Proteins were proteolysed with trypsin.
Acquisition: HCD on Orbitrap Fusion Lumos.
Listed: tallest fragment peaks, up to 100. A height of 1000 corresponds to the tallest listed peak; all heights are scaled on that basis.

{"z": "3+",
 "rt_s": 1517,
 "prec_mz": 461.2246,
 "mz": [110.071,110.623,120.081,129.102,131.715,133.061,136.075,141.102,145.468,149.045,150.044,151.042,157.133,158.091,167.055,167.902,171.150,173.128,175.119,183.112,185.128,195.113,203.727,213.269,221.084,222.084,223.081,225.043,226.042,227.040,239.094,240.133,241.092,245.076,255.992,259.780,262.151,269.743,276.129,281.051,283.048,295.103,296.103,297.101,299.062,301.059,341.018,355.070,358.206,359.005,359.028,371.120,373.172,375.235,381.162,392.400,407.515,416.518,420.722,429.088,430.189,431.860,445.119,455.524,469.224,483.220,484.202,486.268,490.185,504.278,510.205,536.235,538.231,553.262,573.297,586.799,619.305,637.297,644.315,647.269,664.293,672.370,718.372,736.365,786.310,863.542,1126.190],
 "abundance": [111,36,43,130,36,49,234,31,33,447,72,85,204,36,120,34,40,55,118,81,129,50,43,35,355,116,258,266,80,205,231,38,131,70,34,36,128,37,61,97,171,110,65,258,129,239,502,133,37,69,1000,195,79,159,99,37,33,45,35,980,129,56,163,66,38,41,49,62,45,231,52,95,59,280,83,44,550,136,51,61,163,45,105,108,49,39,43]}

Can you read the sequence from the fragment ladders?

The precursor ion (m/z 461.2246, charge 3+) has a neutral mass of 1380.652 Da.

The y series is read from the C-terminus and starts from water plus a proton (19.018):
y1 175.119: +156.101 = R
y2 262.151: +87.032 = S
y3 375.235: +113.084 = L/I
y4 504.278: +129.043 = E
y5 619.305: +115.027 = D
y6 718.372: +99.067 = V
Subtract the last y ion from the whole peptide (MH+): 663.29 = an unread stretch

b ions, from the N-terminus, starting at a proton (1.007):
b 373.172: +372.165 = possibly W + W
b 536.235: +163.063 = Y
b 664.293: +128.058 = Q

So far the sequence reads [372.165]YQVDELSR, with masses in place of the unread parts. Read L as L or I.

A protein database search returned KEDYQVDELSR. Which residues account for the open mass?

372.165 Da is KED, whose residues add up to 372.164.
The whole peptide comes to 1380.652 Da, against 1380.652 measured.

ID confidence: 99%
Labelled peaks: 136.075 [imm Y] | 158.091 [y1-NH3] | 175.119 [y1] | 240.133 [b2-H2O] | 262.151 [y2] | 358.206 [y3-NH3] | 373.172 [b3] | 375.235 [y3] | 486.268 [y4-H2O] | 504.278 [y4] | 536.235 [b4] | 619.305 [y5] | 647.269 [b5-NH3] | 664.293 [b5] | 718.372 [y6]